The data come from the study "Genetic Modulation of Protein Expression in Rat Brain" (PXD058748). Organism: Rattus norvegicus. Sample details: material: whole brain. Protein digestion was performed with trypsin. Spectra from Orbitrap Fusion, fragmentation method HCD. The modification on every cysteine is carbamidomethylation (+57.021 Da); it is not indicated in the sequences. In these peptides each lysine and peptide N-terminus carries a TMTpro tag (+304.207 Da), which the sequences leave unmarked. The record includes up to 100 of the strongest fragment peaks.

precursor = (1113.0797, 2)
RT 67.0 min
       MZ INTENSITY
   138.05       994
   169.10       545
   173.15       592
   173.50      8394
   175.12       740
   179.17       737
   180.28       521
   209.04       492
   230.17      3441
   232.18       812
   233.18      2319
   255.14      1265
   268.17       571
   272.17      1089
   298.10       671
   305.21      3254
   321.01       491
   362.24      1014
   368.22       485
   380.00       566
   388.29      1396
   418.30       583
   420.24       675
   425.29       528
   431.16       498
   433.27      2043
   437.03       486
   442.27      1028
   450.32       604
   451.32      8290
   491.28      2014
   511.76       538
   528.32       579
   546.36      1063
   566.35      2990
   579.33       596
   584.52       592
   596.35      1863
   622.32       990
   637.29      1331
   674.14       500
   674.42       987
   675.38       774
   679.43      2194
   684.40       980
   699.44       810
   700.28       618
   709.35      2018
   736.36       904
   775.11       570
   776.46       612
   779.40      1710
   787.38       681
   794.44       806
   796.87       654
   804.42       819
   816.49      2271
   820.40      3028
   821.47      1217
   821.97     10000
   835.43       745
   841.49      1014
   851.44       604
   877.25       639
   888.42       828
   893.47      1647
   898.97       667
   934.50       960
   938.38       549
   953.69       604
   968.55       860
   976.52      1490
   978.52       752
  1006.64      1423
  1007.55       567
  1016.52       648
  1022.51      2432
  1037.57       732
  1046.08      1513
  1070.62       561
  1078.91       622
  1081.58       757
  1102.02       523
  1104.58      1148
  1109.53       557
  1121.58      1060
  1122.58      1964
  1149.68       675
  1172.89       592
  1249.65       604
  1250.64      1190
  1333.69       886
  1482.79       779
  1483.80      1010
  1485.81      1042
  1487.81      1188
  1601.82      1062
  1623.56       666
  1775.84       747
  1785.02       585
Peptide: GEMSLAEVQCHLDK (99%)
Modified residues: only the fixed ones
Molecular formula: C82[13C]14H159N21[15N]4O30S2
Error: -1.3 ppm
Cleavages seen: 12 of 13
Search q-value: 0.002
Protein: Inositol 1,4,5-trisphosphate-gated calcium channel ITPR1 (Itpr1, P29994)
Observed mass: 2224.145 Da
Residues the ladder does not order: L5-A6
Assignments: y1 +K at 451.32 | y2 +D at 566.35 | y3 +L at 679.43 | y4 +H at 816.49 | y5 +C at 976.52 | y6 +Q at 1104.58 | b1 +G at 362.24 | b2 +E at 491.28 | b3 +M at 622.32 | b4 +S at 709.35 | b6 +LA at 893.47 | b7 +E at 1022.51 | b8 +V at 1121.58 | b9 +Q at 1249.65 | b5-H2O at 804.42 | whole tag at 305.21